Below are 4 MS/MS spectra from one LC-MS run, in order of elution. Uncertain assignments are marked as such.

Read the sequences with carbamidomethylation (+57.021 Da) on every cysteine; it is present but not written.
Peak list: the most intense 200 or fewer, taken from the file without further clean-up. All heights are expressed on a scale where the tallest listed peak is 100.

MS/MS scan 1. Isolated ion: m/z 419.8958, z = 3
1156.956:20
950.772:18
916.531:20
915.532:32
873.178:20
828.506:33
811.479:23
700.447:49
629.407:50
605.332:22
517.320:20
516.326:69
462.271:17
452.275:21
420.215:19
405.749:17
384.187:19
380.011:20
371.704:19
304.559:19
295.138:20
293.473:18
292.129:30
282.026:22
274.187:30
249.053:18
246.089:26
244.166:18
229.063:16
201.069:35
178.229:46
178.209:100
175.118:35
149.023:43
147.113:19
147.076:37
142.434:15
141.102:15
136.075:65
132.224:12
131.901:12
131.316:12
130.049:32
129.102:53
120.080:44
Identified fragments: 175.118: y1, 274.187: y2, 516.326: y3, 629.407: y4, 700.447: y5, 828.506: y6, 915.532: y7, 246.089: b2, 811.479: y6-NH3, 229.063: b2-NH3, 384.187: internal-PSQA, 916.531: y7 M+1
First choice: MNPSQALK[+114.0429]VR (very strong, 99%)
Molecular formula: C52H92N18O16S
Theoretical neutral mass: 1256.6659 Da

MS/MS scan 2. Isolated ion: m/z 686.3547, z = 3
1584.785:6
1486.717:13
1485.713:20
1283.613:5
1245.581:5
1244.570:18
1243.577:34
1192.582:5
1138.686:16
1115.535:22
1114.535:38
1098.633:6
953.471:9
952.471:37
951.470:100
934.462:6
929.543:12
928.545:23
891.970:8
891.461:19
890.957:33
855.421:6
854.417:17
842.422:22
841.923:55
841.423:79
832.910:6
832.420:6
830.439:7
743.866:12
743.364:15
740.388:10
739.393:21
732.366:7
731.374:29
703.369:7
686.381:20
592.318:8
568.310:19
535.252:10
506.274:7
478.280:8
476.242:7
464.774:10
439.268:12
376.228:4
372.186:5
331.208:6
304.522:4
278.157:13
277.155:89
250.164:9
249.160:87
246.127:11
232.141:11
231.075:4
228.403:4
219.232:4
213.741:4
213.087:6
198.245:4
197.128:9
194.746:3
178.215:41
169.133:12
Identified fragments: 232.141: y2, 331.208: y3, 478.280: y4, 592.318: y5, 739.393: y6, 854.417: y7, 951.470: y8, 476.242: y8++, 1114.535: y9, 1243.577: y10, 1485.713: y11, 743.364: y11++, 1584.785: y12, 841.423: y13++, 890.957: y14++, 277.155: b2, 376.228: b3, 832.420: y13-H2O++, 832.910: y13-NH3++, 249.160: a2, 169.133: internal-VP-CO, 197.128: internal-VP, 213.087: internal-PD, 372.186: internal-K[+114.0429]E, 439.268: internal-PVK[+114.0429], 535.252: internal-K[+114.0429]EY, 568.310: internal-PVK[+114.0429]E, 731.374: internal-PVK[+114.0429]EY, 250.164: a2 M+1, 278.157: b2 M+1, 743.866: y11++ M+1, 841.923: y13++ M+1, 842.422: y13++ M+2, 855.421: y7 M+1, 891.461: y14++ M+1, 891.970: y14++ M+2, 952.471: y8 M+1, 953.471: y8 M+2, 1115.535: y9 M+1, 1244.570: y10 M+1, 1245.581: y10 M+2, 1486.717: y11 M+1
First choice: LYVPVK[+114.0429]EYPDFNFVGR (very strong, 99%)
Molecular formula: C98H141N23O26
Theoretical neutral mass: 2056.0418 Da

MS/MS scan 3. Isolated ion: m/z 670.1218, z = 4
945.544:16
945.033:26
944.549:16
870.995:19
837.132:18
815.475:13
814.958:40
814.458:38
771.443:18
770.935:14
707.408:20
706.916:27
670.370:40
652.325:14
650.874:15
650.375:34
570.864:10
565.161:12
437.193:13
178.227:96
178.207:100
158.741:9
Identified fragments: 650.375: y11++, 706.916: y12++, 770.935: y13++, 814.458: y14++, 870.995: y15++, 944.549: y16++, 650.874: y11++ M+1, 771.443: y13++ M+1, 814.958: y14++ M+1
First choice: GIFETK[+114.0429]FLSQIESDRLALLQVR (strong, 90%)
Molecular formula: C120H197N33O36
Theoretical neutral mass: 2676.4599 Da

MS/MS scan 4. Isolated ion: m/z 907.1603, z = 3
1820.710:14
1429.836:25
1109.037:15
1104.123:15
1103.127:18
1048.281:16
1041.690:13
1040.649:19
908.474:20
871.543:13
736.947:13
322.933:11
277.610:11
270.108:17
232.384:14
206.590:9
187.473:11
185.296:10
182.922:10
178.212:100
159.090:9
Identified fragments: 1040.649: y10, 1429.836: y12, 1103.127: y19++, 270.108: b3-H2O
First choice: ASELNPESIYSVFK[+114.0429]VAAIQQILGK (weak, 60%)

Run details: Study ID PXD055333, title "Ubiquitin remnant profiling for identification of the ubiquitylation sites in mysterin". Sample species: Homo sapiens. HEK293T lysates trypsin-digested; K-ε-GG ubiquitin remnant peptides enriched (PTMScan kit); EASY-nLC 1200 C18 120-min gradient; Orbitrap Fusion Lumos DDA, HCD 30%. Recorded for this sample: strain: HEK293T; material: cells; genotype: mysterin RING finger mutant (H4014N) overexpression; extract: K-ε-GG ubiquitin remnant peptide enrichment. enzyme=trypsin. Spectra were acquired by HCD fragmentation; the instrument was Orbitrap Fusion Lumos.